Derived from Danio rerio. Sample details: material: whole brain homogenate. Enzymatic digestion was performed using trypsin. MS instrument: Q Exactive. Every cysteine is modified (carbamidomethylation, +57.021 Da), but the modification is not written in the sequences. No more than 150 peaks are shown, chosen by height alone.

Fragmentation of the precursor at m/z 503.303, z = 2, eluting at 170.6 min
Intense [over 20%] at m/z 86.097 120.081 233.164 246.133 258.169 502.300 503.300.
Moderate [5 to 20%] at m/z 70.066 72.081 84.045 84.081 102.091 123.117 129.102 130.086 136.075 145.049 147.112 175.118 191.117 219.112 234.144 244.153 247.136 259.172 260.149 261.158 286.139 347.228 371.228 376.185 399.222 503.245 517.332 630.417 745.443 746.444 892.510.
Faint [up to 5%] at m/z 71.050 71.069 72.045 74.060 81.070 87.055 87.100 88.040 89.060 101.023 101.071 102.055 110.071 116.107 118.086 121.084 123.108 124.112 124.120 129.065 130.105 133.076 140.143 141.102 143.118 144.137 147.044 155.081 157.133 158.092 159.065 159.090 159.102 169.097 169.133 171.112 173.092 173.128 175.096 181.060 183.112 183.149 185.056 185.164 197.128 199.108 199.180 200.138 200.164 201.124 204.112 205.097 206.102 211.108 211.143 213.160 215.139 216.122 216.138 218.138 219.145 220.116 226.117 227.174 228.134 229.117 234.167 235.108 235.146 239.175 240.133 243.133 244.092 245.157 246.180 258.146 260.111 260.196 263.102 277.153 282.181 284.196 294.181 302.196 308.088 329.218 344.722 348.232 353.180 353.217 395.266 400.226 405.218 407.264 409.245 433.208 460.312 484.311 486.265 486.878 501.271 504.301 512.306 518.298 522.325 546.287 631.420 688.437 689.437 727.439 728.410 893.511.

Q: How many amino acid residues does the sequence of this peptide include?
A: Residue count: 9.

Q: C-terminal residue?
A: Residue: lysine (K).

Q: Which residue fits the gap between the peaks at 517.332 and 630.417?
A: A difference of 113.085 is observed; it matches leucine or isoleucine (L/I), residue mass 113.084.

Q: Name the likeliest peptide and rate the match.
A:
* LFDIGLLSK | confident

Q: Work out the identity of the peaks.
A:
- y1+, 147.112
- y2+, 234.144
- y3+, 347.228
- y4+, 460.312
- y5+, 517.332
- y6+, 630.417
- y7+, 745.443
- y8+, 892.510
- b2+, 261.158
- b3+, 376.185
- b5+, 546.287
- y1-H2O+, 129.102
- y1-NH3+, 130.086
- y3-H2O+, 329.218
- y7-H2O+, 727.439
- y7-NH3+, 728.410
- a2+, 233.164
- a5+, 518.298
- p++, 503.300
- int. IG-CO, 143.118
- int. IG, 171.112
- int. LS-CO, 173.128
- int. LS-H2O, 183.112
- int. LL-CO, 199.180
- int. LS, 201.124
- int. LL, 227.174
- int. DI, 229.117
- int. FD-CO, 235.108
- int. FD, 263.102
- int. IGL, 284.196
- int. DIG, 286.139
- int. GLLS, 371.228
- int. DIGL, 399.222
- int. FDIG, 433.208
- imm K-NH3, 84.081
- imm L/I, 86.097
- imm D, 88.040
- imm F, 120.081
- imm L/I isotope, 87.100
- imm F isotope, 121.084
- y1-H2O+ isotope, 130.105
- a2+ isotope, 234.167
- y2+ isotope, 235.146
- y3+ isotope, 348.232
- int. DIGL isotope, 400.226
- y6+ isotope, 631.420
- y7+ isotope, 746.444
- y8+ isotope, 893.511

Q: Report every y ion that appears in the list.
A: y1, y2, y3, y4, y5, y6, y7 and y8.

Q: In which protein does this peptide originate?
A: Plectin isoform X1 (plecb, A0A8M9PDC8), residues 4048 to 4056.

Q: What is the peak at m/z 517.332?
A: You are looking at y5+ at m/z 517.332, which corresponds to the last 5 residues (GLLSK), charge 1+.

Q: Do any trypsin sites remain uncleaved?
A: Missed cleavages: none.